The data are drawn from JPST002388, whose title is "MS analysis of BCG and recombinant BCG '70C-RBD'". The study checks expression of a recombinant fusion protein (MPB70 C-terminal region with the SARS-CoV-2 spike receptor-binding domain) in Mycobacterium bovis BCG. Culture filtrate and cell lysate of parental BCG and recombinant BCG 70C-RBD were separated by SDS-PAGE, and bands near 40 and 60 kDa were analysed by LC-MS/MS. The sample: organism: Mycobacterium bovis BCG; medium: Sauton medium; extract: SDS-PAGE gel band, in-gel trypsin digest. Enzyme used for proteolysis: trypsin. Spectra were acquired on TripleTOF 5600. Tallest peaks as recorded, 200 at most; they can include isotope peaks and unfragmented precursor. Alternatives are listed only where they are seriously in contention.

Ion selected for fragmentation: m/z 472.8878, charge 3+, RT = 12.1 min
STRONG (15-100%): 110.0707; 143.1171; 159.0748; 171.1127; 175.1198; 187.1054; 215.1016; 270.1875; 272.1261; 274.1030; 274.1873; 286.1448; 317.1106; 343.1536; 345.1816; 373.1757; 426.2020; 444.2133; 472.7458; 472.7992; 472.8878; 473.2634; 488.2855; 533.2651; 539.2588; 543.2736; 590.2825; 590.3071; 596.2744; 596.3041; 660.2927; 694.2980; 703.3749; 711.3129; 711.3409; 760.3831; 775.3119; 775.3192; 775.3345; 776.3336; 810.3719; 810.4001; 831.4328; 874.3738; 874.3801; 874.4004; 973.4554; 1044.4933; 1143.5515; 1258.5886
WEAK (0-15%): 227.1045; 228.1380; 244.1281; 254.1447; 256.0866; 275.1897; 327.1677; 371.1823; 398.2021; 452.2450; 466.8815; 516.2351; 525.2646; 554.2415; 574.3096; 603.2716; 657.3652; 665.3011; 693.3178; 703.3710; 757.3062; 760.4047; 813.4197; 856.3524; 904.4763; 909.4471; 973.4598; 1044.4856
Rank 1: TGDVAVVDGSGM[+15.9949]HR
How sure: very high, 99%
Chemical formula: C56H93N19O22S
Calculated monoisotopic mass: 1415.6463 Da
Error: -3.4 ppm
Intensity explained: 35%
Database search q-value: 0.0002
Precursor neutral mass: 1415.642 Da
Stretches of unproven order: T1-G2, G11-H13
Explained peaks:
mz,ion
110.07,imm(H)
159.07,b2
175.12,y1
272.13,int. GDV
274.10,b3
317.11,int. DGSG
373.18,b4
426.20,b5-H2O
444.21,b5
466.88,p-H2O(3+)
472.89,p(3+)
516.24,y4
525.26,b6-H2O
543.27,b6
603.27,y5
660.29,y6
711.31,y7-CH4SO
757.31,y7-H2O
775.31,y7
874.38,y8
973.46,y9
1044.49,y10
1143.55,y11
1258.59,y12